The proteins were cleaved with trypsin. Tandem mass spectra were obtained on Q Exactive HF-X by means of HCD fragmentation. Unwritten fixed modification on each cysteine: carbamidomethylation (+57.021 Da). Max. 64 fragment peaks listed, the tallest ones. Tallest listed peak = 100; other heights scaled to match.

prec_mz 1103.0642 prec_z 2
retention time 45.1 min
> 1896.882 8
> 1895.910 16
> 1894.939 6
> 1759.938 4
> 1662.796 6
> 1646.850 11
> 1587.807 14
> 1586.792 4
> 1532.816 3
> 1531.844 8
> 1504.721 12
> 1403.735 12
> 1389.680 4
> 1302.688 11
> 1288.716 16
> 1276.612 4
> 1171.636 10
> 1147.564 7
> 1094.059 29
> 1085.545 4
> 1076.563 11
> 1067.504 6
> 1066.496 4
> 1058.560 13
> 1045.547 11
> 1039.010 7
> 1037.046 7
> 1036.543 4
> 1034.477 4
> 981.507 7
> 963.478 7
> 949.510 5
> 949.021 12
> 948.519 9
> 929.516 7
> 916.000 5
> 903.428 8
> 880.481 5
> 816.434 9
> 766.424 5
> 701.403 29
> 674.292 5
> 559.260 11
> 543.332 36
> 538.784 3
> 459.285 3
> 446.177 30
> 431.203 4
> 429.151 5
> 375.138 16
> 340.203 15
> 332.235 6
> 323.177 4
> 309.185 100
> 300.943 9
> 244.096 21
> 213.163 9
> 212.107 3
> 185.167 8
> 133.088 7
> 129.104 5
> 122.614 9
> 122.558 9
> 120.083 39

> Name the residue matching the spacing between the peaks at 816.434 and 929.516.
The observed gap, 113.082, agrees with the residue mass of leucine or isoleucine (L/I), 113.084.

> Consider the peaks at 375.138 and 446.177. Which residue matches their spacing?
gap=71.039; residue=alanine (A); residue mass=71.037

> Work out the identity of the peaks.
y1-H2O (129.104); internal PN (212.107); b2 (244.096); y3 (332.235); internal PNK (340.203); b3 (375.138); b4-NH3 (429.151); internal MAID (431.203); b4 (446.177); y5 (543.332); b5 (559.260); b6 (674.292); y7 (701.403); y14²⁺ (766.424); y8 (816.434); y16²⁺ (880.481); b8 (903.428); y17²⁺ (916.000); y9 (929.516); y18²⁺ (981.507); b9 (1034.477); y19-H2O²⁺ (1036.543); y19-NH3²⁺ (1037.046); y19²⁺ (1045.547); y10 (1058.560); parent-H2O²⁺ (1094.059); b10 (1147.564); y11 (1171.636); b11 (1276.612); y12 (1302.688); b12 (1389.680); y13 (1403.735); b13 (1504.721); y14 (1531.844); y15 (1646.850); b15 (1662.796); y16 (1759.938)

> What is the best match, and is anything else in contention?
DQMAIDKTMIELDGTPNKGK, near certain, 99%